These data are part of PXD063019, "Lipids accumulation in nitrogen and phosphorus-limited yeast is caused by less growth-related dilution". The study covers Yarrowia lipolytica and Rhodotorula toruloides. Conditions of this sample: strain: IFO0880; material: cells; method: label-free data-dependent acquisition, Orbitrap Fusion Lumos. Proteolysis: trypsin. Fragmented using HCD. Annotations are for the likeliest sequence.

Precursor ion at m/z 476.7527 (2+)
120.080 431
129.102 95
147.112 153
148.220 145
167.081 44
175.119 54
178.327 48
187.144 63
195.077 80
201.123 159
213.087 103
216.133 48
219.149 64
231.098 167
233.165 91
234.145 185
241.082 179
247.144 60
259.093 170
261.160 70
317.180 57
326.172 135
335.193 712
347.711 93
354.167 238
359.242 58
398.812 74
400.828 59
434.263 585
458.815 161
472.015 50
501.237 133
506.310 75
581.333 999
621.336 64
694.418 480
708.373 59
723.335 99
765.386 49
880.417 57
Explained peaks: 147.112 (y1 +K), 234.145 (y2 +S), 335.193 (y3 +T), 434.263 (y4 +V), 581.333 (y5 +F), 694.418 (y6 +I), 347.711 (y6(2+)), 259.093 (b2 +EE), 129.102 (y1-18), 216.133 (y2-18), 317.180 (y3-18), 241.082 (b2-18), 354.167 (b3-18), 501.237 (b4-18), 231.098 (a2), 201.123 (internal VT), 219.149 (internal FV-28), 233.165 (internal IF-28), 247.144 (internal FV), 261.160 (internal IF), 120.080 (immonium F)
Proposed sequence: EEIFVTSK [99%]
Modified residues: none
Chemical formula: C43H69N9O15
Intensity explained: 78%
Cleavages seen: 6 of 7
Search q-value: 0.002
Precursor neutral mass: 951.491 Da